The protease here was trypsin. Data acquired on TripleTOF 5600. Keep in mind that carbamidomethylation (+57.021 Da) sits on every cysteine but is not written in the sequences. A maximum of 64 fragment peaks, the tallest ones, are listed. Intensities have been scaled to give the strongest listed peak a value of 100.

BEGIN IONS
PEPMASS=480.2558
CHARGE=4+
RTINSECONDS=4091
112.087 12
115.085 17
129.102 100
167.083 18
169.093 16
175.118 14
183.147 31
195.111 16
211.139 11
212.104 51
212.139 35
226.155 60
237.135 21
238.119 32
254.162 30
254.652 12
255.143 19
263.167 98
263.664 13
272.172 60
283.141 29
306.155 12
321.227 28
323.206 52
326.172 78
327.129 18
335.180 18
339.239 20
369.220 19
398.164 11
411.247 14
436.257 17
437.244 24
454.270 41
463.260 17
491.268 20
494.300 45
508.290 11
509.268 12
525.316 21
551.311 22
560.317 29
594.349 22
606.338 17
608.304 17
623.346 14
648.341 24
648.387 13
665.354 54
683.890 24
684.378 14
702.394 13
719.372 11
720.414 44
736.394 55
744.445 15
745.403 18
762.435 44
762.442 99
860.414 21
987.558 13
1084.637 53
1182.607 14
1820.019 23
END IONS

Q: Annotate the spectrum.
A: y1+ at 175.118, y2+ at 272.172, y4+ at 525.316, y4++ at 263.167, y7+ at 860.414, y10+ at 1182.607, b2+ at 226.155, b3+ at 339.239, b4+ at 454.270, b5+ at 551.311, b6+ at 665.354, b7+ at 736.394, y2-H2O+ at 254.162, y2-NH3+ at 255.143, y3-NH3+ at 411.247, y4-NH3+ at 508.290, y4-NH3++ at 254.652, y5-H3PO4+ at 594.349, y7-H3PO4+ at 762.435, y9-H3PO4++ at 494.300, y10-H3PO4+ at 1084.637, y13-H3PO4++ at 683.890, b3-H2O+ at 321.227, b4-H2O+ at 436.257, b4-NH3+ at 437.244, b6-NH3+ at 648.341, b7-NH3+ at 719.372, int. PP at 195.111, int. PN at 212.104, int. PNA at 283.141, int. PPK at 323.206, int. PLD at 326.172, int. DPN at 327.129, int. DPNA at 398.164, int. PLDPNA at 608.304, immonium R-NH3 at 112.087

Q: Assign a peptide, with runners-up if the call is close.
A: KPLDPNAPPKPAS(+79.97)PRPR [high, 99%]

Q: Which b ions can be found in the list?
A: b2, b3, b4, b5, b6 and b7.

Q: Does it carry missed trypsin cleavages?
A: There are none.